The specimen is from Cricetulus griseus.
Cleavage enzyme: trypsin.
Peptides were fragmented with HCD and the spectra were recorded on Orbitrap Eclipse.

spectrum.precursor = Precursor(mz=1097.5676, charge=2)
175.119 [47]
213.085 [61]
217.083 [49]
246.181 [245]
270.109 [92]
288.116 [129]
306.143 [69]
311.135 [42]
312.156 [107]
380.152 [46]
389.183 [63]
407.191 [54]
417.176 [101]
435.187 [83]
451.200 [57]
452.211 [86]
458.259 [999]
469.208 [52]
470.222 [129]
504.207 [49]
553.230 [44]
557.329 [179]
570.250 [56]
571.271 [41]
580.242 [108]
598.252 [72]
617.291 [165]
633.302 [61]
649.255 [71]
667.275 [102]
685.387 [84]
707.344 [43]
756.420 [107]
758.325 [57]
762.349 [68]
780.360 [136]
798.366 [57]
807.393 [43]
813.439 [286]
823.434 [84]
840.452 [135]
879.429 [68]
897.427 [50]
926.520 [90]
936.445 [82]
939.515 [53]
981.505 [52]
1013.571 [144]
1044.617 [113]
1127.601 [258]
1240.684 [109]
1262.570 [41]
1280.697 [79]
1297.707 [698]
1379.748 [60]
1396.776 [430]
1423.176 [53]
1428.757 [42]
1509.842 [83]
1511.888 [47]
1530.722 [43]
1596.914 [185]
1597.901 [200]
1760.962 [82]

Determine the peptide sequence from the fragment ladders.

Precursor: m/z 1097.5676; charge: 2+; neutral mass: 2193.121 Da.

y series | from C-terminus | start H2O + H+ (19.018):
y2 246.181: +227.163 = a gap (could be K + V, in either order)
y4 458.259: +212.078 = a gap (could be D + P, in either order)
y5 557.329: +99.070 = V
y6 685.387: +128.058 = Q
y7 756.420: +71.033 = A
y8 813.439: +57.019 = G
y9 926.520: +113.081 = L/I
y10 1013.571: +87.051 = S
y11 1127.601: +114.030 = N
y12 1240.684: +113.083 = L/I
y13 1297.707: +57.023 = G
y14 1396.776: +99.069 = V
y15 1509.842: +113.066 = L/I
From the last y ion up to MH+: 684.29 = residues left unassigned

b series, N-terminal end first, starting from the mass of a proton (1.007):
b2 217.083: +216.076 = a gap (could be D + T, or E + S, in either order)
b3 288.116: +71.033 = A
b4 435.187: +147.071 = F
b5 598.252: +163.065 = Y
b7 798.366: +200.114 = a gap (could be L/I + S, or T + V, in either order)
b8 897.427: +99.061 = V

Between the cleavages of b 598.252 and y 1509.842, by the precursor mass: 87.04 = S

Combined: <216.076>AFYSLVGLNSLGAQV<212.078><227.163>. These steps give only the mass of each gap. Mass does not tell L from I, so L stands for either.

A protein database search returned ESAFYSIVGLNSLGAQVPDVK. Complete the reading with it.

216.076 Da is ES, whose residues add up to 216.075.
212.078 Da is PD, whose residues add up to 212.080.
227.163 Da is VK, whose residues add up to 227.163.
Total: 2193.132 Da calculated, 2193.121 Da from the precursor.

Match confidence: 99%
What each peak is:
- 213.09: int(PD)
- 217.08: b2
- 246.18: y2
- 270.11: b3-H2O
- 288.12: b3
- 306.14: int(SAF)
- 311.14: int(FY)
- 312.16: int(VPD)
- 407.19: a4
- 417.18: b4-H2O
- 435.19: b4
- 458.26: y4
- 469.21: int(SAFY)
- 557.33: y5
- 570.25: a5
- 580.24: b5-H2O
- 598.25: b5
- 667.28: b6-H2O
- 685.39: y6
- 756.42: y7
- 780.36: b7-H2O
- 798.37: b7
- 813.44: y8
- 879.43: b8-H2O
- 897.43: b8
- 926.52: y9
- 936.45: b9-H2O
- 1013.57: y10
- 1127.60: y11
- 1240.68: y12
- 1280.70: y13-NH3
- 1297.71: y13
- 1379.75: y14-NH3
- 1396.78: y14
- 1509.84: y15
- 1596.91: y16